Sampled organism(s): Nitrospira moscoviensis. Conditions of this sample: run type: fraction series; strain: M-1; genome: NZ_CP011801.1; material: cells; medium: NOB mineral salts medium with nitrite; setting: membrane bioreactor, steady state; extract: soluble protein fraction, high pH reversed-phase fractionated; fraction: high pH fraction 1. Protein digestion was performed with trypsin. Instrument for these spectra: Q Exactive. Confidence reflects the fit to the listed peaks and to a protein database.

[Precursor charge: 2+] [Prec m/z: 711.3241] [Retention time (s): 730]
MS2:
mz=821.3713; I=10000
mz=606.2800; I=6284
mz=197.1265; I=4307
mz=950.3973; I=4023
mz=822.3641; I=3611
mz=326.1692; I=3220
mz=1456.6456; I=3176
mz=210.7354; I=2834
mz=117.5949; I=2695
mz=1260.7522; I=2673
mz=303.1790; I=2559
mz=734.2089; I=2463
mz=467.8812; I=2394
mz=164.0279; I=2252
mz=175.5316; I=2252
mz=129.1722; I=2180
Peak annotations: 303.1790 is y3 +AGR; 606.2800 is y6 +SSE; 821.3713 is y8 +SQ; 197.1265 is b2-18; 326.1692 is b3-18
Top candidate: LTEQESQSSEAGR
Assignment confidence: good
Monoisotopic mass: 1420.6430 Da
Cleavages seen: 3 of 12
Neutral mass: 1420.634 Da
Residues whose order the peaks leave open: L1-E5, S6-Q7, S8-E10, A11-R13